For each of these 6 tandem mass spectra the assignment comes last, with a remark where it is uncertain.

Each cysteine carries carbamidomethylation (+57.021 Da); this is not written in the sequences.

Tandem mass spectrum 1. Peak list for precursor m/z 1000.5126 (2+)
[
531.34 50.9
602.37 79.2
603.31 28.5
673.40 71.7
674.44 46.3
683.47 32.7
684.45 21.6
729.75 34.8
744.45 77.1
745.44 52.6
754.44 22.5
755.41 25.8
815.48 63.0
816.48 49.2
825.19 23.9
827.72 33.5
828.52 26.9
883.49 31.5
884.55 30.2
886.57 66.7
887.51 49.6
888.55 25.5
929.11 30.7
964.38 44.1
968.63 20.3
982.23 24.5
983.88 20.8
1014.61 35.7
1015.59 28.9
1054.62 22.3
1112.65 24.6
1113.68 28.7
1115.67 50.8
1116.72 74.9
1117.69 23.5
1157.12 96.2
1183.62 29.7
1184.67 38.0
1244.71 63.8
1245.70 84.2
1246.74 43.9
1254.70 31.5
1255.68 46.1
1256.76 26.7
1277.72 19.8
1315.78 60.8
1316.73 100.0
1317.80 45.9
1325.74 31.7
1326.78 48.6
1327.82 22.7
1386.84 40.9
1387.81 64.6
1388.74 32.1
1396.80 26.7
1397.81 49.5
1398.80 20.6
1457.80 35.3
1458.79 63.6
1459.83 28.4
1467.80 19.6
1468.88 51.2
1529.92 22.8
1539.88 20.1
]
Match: LQEVAAAAETQAAAAAAQGAGK with an M+2 precursor
Probability: 99%
Monoisotopic mass: 1997.0178 Da
Backbone bonds with an ion: 12 of 21
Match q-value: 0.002
Peak annotations:
[
531.34 50.9 y6
602.37 79.2 y7
603.31 28.5 y7 isotope
673.40 71.7 y8
674.44 46.3 n/a
683.47 32.7 b7
684.45 21.6 n/a
729.75 34.8 n/a
744.45 77.1 y9
745.44 52.6 n/a
754.44 22.5 b8
755.41 25.8 n/a
815.48 63.0 y10
816.48 49.2 n/a
825.19 23.9 n/a
827.72 33.5 n/a
828.52 26.9 n/a
883.49 31.5 b9
884.55 30.2 n/a
886.57 66.7 y11
887.51 49.6 n/a
888.55 25.5 n/a
929.11 30.7 n/a
964.38 44.1 n/a
968.63 20.3 n/a
982.23 24.5 n/a
983.88 20.8 n/a
1014.61 35.7 y12
1015.59 28.9 y12 isotope
1054.62 22.3 n/a
1112.65 24.6 b11
1113.68 28.7 n/a
1115.67 50.8 y13
1116.72 74.9 n/a
1117.69 23.5 n/a
1157.12 96.2 n/a
1183.62 29.7 b12
1184.67 38.0 n/a
1244.71 63.8 y14
1245.70 84.2 n/a
1246.74 43.9 n/a
1254.70 31.5 b13
1255.68 46.1 n/a
1256.76 26.7 n/a
1277.72 19.8 n/a
1315.78 60.8 y15
1316.73 100.0 n/a
1317.80 45.9 n/a
1325.74 31.7 b14
1326.78 48.6 n/a
1327.82 22.7 n/a
1386.84 40.9 y16
1387.81 64.6 n/a
1388.74 32.1 n/a
1396.80 26.7 b15
1397.81 49.5 n/a
1398.80 20.6 n/a
1457.80 35.3 y17
1458.79 63.6 n/a
1459.83 28.4 n/a
1467.80 19.6 b16
1468.88 51.2 n/a
1529.92 22.8 n/a
1539.88 20.1 n/a
]

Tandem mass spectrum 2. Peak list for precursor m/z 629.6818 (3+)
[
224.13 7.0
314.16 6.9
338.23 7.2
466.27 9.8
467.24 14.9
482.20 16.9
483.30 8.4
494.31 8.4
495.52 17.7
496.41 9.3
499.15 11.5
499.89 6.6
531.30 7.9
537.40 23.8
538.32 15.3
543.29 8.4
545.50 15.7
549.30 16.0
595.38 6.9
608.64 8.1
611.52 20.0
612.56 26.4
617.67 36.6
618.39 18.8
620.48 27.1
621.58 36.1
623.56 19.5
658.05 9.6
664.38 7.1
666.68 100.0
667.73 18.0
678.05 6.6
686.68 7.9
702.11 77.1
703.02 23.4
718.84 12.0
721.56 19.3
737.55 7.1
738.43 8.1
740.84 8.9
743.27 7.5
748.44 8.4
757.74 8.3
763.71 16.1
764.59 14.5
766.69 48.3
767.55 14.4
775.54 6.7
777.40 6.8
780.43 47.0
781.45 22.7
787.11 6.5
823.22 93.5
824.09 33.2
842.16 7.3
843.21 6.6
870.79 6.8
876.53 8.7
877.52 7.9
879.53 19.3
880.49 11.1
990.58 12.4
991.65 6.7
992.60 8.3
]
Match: QILEAPNKLVNEVQYK with an M+1 precursor
Probability: 95%
Monoisotopic mass: 1885.0309 Da
Backbone bonds with an ion: 9 of 15
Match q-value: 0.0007
Peak annotations:
[
224.13 7.0 b2-H2O
314.16 6.9 n/a
338.23 7.2 b3-NH3
466.27 9.8 b4-H2O
467.24 14.9 n/a
482.20 16.9 n/a
483.30 8.4 n/a
494.31 8.4 n/a
495.52 17.7 b9-H2O++
496.41 9.3 n/a
499.15 11.5 n/a
499.89 6.6 n/a
531.30 7.9 n/a
537.40 23.8 y4
538.32 15.3 n/a
543.29 8.4 n/a
545.50 15.7 n/a
549.30 16.0 y14+++
595.38 6.9 n/a
608.64 8.1 n/a
611.52 20.0 n/a
612.56 26.4 n/a
617.67 36.6 y10++
618.39 18.8 n/a
620.48 27.1 n/a
621.58 36.1 n/a
623.56 19.5 p-H2O+++
658.05 9.6 n/a
664.38 7.1 n/a
666.68 100.0 y11++
667.73 18.0 n/a
678.05 6.6 n/a
686.68 7.9 n/a
702.11 77.1 y12++
703.02 23.4 n/a
718.84 12.0 n/a
721.56 19.3 n/a
737.55 7.1 n/a
738.43 8.1 n/a
740.84 8.9 n/a
743.27 7.5 n/a
748.44 8.4 b7-H2O
757.74 8.3 n/a
763.71 16.1 n/a
764.59 14.5 n/a
766.69 48.3 y13++
767.55 14.4 n/a
775.54 6.7 n/a
777.40 6.8 n/a
780.43 47.0 y6
781.45 22.7 y6 isotope
787.11 6.5 n/a
823.22 93.5 y14++
824.09 33.2 n/a
842.16 7.3 n/a
843.21 6.6 n/a
870.79 6.8 n/a
876.53 8.7 b8-H2O
877.52 7.9 n/a
879.53 19.3 y7
880.49 11.1 y7 isotope
990.58 12.4 n/a
991.65 6.7 n/a
992.60 8.3 y8
]

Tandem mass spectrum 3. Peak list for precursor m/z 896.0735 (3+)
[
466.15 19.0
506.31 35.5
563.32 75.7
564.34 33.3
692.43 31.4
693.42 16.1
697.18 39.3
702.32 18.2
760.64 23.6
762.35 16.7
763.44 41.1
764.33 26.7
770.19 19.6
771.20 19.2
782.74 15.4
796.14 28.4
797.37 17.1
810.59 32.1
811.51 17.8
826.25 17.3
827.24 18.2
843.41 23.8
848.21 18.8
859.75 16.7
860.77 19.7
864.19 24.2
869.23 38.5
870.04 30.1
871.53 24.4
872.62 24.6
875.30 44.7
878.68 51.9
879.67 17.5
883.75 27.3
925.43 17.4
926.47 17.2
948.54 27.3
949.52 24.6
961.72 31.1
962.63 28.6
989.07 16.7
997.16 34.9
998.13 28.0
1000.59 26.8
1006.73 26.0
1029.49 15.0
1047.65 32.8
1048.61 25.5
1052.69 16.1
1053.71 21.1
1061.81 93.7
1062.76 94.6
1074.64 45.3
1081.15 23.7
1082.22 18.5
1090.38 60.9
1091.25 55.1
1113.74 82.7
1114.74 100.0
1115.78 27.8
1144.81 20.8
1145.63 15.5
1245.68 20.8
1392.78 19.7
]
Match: EAAAAEHAEDGAEGAASVVGGAAEGPFSR with an M+2 precursor
Probability: 90%
Monoisotopic mass: 2683.2110 Da
Backbone bonds with an ion: 7 of 28
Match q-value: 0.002
Peak annotations:
[
466.15 19.0 n/a
506.31 35.5 y4
563.32 75.7 y5
564.34 33.3 y5 isotope
692.43 31.4 y6
693.42 16.1 y6 isotope
697.18 39.3 n/a
702.32 18.2 n/a
760.64 23.6 n/a
762.35 16.7 n/a
763.44 41.1 y7
764.33 26.7 n/a
770.19 19.6 b17++
771.20 19.2 n/a
782.74 15.4 n/a
796.14 28.4 n/a
797.37 17.1 n/a
810.59 32.1 b18-H2O++
811.51 17.8 n/a
826.25 17.3 n/a
827.24 18.2 n/a
843.41 23.8 n/a
848.21 18.8 n/a
859.75 16.7 n/a
860.77 19.7 n/a
864.19 24.2 n/a
869.23 38.5 b19++
870.04 30.1 n/a
871.53 24.4 n/a
872.62 24.6 n/a
875.30 44.7 n/a
878.68 51.9 n/a
879.67 17.5 n/a
883.75 27.3 n/a
925.43 17.4 n/a
926.47 17.2 n/a
948.54 27.3 y10
949.52 24.6 n/a
961.72 31.1 b22++
962.63 28.6 n/a
989.07 16.7 n/a
997.16 34.9 b23++
998.13 28.0 n/a
1000.59 26.8 n/a
1006.73 26.0 n/a
1029.49 15.0 n/a
1047.65 32.8 y11
1048.61 25.5 y11 isotope
1052.69 16.1 b24-H2O++
1053.71 21.1 n/a
1061.81 93.7 b24++
1062.76 94.6 n/a
1074.64 45.3 n/a
1081.15 23.7 b25-H2O++
1082.22 18.5 n/a
1090.38 60.9 b25++
1091.25 55.1 n/a
1113.74 82.7 n/a
1114.74 100.0 n/a
1115.78 27.8 n/a
1144.81 20.8 n/a
1145.63 15.5 n/a
1245.68 20.8 n/a
1392.78 19.7 n/a
]

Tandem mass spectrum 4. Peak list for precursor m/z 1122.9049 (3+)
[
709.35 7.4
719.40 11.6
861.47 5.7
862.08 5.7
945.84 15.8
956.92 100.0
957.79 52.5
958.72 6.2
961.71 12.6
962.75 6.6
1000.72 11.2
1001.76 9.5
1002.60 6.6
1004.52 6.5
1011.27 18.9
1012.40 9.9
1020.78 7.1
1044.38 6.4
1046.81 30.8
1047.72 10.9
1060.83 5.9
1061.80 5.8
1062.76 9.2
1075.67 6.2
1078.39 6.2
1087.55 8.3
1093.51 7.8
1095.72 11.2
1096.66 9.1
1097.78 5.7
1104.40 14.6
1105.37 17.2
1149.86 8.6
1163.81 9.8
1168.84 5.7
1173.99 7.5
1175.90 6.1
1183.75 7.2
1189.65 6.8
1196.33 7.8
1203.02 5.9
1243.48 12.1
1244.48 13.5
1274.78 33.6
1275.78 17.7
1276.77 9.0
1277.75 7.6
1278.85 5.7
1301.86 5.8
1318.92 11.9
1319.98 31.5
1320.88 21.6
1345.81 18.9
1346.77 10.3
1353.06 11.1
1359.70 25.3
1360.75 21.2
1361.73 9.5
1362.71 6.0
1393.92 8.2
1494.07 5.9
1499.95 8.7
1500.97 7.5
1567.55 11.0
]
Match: VHVEDGKPVEYQQLVAEVAPFFGGHIIGDSK with an M+1 precursor
Probability: 60%
Peak annotations:
[
709.35 7.4 n/a
719.40 11.6 n/a
861.47 5.7 b15++
862.08 5.7 n/a
945.84 15.8 n/a
956.92 100.0 n/a
957.79 52.5 n/a
958.72 6.2 n/a
961.71 12.6 b17++ or b9
962.75 6.6 n/a
1000.72 11.2 n/a
1001.76 9.5 n/a
1002.60 6.6 n/a
1004.52 6.5 n/a
1011.27 18.9 b18++ or y28+++
1012.40 9.9 n/a
1020.78 7.1 n/a
1044.38 6.4 n/a
1046.81 30.8 b19++
1047.72 10.9 n/a
1060.83 5.9 n/a
1061.80 5.8 n/a
1062.76 9.2 n/a
1075.67 6.2 n/a
1078.39 6.2 n/a
1087.55 8.3 n/a
1093.51 7.8 n/a
1095.72 11.2 n/a
1096.66 9.1 n/a
1097.78 5.7 n/a
1104.40 14.6 n/a
1105.37 17.2 n/a
1149.86 8.6 n/a
1163.81 9.8 n/a
1168.84 5.7 b21++
1173.99 7.5 n/a
1175.90 6.1 n/a
1183.75 7.2 n/a
1189.65 6.8 n/a
1196.33 7.8 n/a
1203.02 5.9 n/a
1243.48 12.1 n/a
1244.48 13.5 n/a
1274.78 33.6 y12
1275.78 17.7 y12 isotope
1276.77 9.0 n/a
1277.75 7.6 n/a
1278.85 5.7 n/a
1301.86 5.8 n/a
1318.92 11.9 n/a
1319.98 31.5 n/a
1320.88 21.6 n/a
1345.81 18.9 y13
1346.77 10.3 y13 isotope
1353.06 11.1 n/a
1359.70 25.3 n/a
1360.75 21.2 n/a
1361.73 9.5 n/a
1362.71 6.0 n/a
1393.92 8.2 y26++
1494.07 5.9 n/a
1499.95 8.7 n/a
1500.97 7.5 n/a
1567.55 11.0 n/a
]

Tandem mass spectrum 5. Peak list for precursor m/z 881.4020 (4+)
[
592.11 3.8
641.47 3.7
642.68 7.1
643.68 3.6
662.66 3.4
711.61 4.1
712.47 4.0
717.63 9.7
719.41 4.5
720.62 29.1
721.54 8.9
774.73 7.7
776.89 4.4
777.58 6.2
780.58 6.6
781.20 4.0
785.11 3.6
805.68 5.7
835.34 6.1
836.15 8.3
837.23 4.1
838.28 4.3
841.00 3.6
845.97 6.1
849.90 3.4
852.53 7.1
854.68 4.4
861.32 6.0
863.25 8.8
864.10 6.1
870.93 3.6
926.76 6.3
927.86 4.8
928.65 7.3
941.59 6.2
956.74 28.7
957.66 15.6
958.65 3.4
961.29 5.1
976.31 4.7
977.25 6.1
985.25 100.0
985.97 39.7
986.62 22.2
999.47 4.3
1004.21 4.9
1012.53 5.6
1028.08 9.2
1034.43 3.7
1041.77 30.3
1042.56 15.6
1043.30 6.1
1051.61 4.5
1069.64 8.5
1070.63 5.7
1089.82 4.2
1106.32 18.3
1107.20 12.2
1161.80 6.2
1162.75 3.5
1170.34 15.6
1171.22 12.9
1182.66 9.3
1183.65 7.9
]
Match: AALNAAEDGQAGIQELGGNATMLFYHSEEGNEGR with an M+2 precursor
Probability: 95%
Monoisotopic mass: 3519.5961 Da
Backbone bonds with an ion: 8 of 33
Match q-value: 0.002
Peak annotations:
[
592.11 3.8 n/a
641.47 3.7 b7
642.68 7.1 n/a
643.68 3.6 n/a
662.66 3.4 n/a
711.61 4.1 n/a
712.47 4.0 n/a
717.63 9.7 n/a
719.41 4.5 n/a
720.62 29.1 b15++
721.54 8.9 n/a
774.73 7.7 n/a
776.89 4.4 n/a
777.58 6.2 n/a
780.58 6.6 n/a
781.20 4.0 n/a
785.11 3.6 n/a
805.68 5.7 n/a
835.34 6.1 n/a
836.15 8.3 n/a
837.23 4.1 n/a
838.28 4.3 n/a
841.00 3.6 n/a
845.97 6.1 n/a
849.90 3.4 n/a
852.53 7.1 n/a
854.68 4.4 n/a
861.32 6.0 n/a
863.25 8.8 n/a
864.10 6.1 n/a
870.93 3.6 n/a
926.76 6.3 n/a
927.86 4.8 n/a
928.65 7.3 n/a
941.59 6.2 n/a
956.74 28.7 y17++
957.66 15.6 n/a
958.65 3.4 n/a
961.29 5.1 n/a
976.31 4.7 n/a
977.25 6.1 n/a
985.25 100.0 y18++
985.97 39.7 n/a
986.62 22.2 n/a
999.47 4.3 n/a
1004.21 4.9 n/a
1012.53 5.6 b11
1028.08 9.2 n/a
1034.43 3.7 n/a
1041.77 30.3 y19++
1042.56 15.6 n/a
1043.30 6.1 n/a
1051.61 4.5 n/a
1069.64 8.5 b12
1070.63 5.7 b12 isotope
1089.82 4.2 n/a
1106.32 18.3 y20++
1107.20 12.2 n/a
1161.80 6.2 n/a
1162.75 3.5 n/a
1170.34 15.6 y21++
1171.22 12.9 n/a
1182.66 9.3 b13
1183.65 7.9 b13 isotope
]

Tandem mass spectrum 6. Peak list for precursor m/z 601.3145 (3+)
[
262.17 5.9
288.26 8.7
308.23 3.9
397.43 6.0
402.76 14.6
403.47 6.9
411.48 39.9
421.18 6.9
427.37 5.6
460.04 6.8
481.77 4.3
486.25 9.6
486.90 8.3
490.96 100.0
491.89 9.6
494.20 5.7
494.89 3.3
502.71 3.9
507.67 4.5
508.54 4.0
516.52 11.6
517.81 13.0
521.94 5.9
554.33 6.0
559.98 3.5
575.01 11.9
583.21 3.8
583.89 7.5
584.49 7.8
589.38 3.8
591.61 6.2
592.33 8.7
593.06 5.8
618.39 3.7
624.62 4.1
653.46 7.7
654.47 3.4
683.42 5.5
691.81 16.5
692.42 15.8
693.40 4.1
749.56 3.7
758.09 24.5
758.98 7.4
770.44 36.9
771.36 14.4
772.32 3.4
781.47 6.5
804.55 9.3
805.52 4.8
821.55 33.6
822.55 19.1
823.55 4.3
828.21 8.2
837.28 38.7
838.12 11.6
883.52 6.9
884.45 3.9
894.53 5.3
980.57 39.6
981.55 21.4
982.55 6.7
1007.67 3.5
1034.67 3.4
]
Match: KGLKPEPAPLSEYEDK with an M+1 precursor
Probability: 99%
Monoisotopic mass: 1799.9305 Da
Backbone bonds with an ion: 9 of 15
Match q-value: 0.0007
Peak annotations:
[
262.17 5.9 y2
288.26 8.7 n/a
308.23 3.9 n/a
397.43 6.0 n/a
402.76 14.6 n/a
403.47 6.9 n/a
411.48 39.9 b8++
421.18 6.9 n/a
427.37 5.6 b4
460.04 6.8 b9++
481.77 4.3 n/a
486.25 9.6 n/a
486.90 8.3 n/a
490.96 100.0 y8++
491.89 9.6 n/a
494.20 5.7 n/a
494.89 3.3 n/a
502.71 3.9 n/a
507.67 4.5 n/a
508.54 4.0 n/a
516.52 11.6 b10++
517.81 13.0 n/a
521.94 5.9 n/a
554.33 6.0 y4
559.98 3.5 b11++
575.01 11.9 y10++
583.21 3.8 n/a
583.89 7.5 n/a
584.49 7.8 n/a
589.38 3.8 n/a
591.61 6.2 n/a
592.33 8.7 n/a
593.06 5.8 n/a
618.39 3.7 n/a
624.62 4.1 b12++
653.46 7.7 b6
654.47 3.4 b6 isotope
683.42 5.5 y5
691.81 16.5 n/a
692.42 15.8 n/a
693.40 4.1 n/a
749.56 3.7 n/a
758.09 24.5 n/a
758.98 7.4 n/a
770.44 36.9 y6
771.36 14.4 y6 isotope
772.32 3.4 n/a
781.47 6.5 n/a
804.55 9.3 b8-NH3
805.52 4.8 b8-NH3 isotope
821.55 33.6 b8
822.55 19.1 b8 isotope
823.55 4.3 n/a
828.21 8.2 b15++ or y15-H2O++
837.28 38.7 y15++
838.12 11.6 n/a
883.52 6.9 y7
884.45 3.9 y7 isotope
894.53 5.3 n/a
980.57 39.6 y8
981.55 21.4 y8 isotope
982.55 6.7 n/a
1007.67 3.5 n/a
1034.67 3.4 n/a
]

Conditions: Sample species: Chlamydomonas reinhardtii. Sample details: run type: fraction series; strain: UTEX 2337 (cell wall-less); material: whole cells; extract: nuclear extract (CelLytic PN kit); method: size exclusion fractionation (BioSep-SEC-s4000), Orbitrap Fusion; fraction: 34. Peptides were generated by digestion with trypsin. The fragment scans are low resolution (about ±0.5 m/z).